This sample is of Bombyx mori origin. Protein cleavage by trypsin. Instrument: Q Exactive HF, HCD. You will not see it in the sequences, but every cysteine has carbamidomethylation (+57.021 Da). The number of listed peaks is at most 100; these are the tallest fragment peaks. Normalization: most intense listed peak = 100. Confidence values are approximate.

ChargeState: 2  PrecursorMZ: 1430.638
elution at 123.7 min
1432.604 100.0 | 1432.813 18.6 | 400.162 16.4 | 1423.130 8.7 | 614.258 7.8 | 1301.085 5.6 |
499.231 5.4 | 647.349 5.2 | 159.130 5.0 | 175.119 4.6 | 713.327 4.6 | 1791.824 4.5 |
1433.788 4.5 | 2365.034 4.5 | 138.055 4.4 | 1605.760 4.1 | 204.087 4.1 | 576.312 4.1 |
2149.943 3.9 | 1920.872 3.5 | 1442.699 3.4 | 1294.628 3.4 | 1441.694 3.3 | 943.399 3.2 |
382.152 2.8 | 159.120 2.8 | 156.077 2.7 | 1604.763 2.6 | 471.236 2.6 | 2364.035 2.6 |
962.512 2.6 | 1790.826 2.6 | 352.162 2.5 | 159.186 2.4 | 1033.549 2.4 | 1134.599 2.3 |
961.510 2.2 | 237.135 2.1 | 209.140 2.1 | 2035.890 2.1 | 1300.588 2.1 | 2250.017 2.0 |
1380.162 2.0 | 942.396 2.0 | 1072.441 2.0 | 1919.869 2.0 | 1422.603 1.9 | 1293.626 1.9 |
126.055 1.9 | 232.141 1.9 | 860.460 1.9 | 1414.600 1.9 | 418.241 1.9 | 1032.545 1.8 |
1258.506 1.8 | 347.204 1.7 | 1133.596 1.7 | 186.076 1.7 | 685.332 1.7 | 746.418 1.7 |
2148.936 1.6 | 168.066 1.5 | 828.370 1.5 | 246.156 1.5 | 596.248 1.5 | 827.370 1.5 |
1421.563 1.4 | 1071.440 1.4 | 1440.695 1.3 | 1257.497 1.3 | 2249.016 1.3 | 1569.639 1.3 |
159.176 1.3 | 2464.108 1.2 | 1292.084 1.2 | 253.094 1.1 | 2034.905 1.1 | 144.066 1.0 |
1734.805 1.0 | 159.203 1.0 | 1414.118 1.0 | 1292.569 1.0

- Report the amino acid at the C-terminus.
  Arginine, R.

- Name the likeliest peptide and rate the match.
  FDHVDVNDEGEYFCTATNVAGTATAR 0.99

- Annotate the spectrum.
  175.12 is y1; 246.16 is y2; 347.20 is y3; 418.24 is y4; 576.31 is y6; 647.35 is y7; 746.42 is y8; 860.46 is y9; 961.51 is y10; 1032.55 is y11; 1133.60 is y12; 1293.63 is y13; 1440.70 is y14; 400.16 is b3; 499.23 is b4; 614.26 is b5; 713.33 is b6; 827.37 is b7; 942.40 is b8; 1071.44 is b9; 1257.50 is b11; 382.15 is b3-H2O; 596.25 is b5-H2O; 471.24 is a4; 685.33 is a6; 352.16 is internal DHV; 828.37 is b7 iso1; 962.51 is y10 iso1; 1033.55 is y11 iso1; 1134.60 is y12 iso1; 1258.51 is b11 iso1

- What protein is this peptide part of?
  Hemolin (A0A8R2R804), residues 2860 to 2885 (shared; other genes: 9).

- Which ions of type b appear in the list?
  b3, b4, b5, b6, b7, b8, b9 and b11.

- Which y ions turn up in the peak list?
  y1, y2, y3, y4, y6, y7, y8, y9, y10, y11, y12, y13 and y14.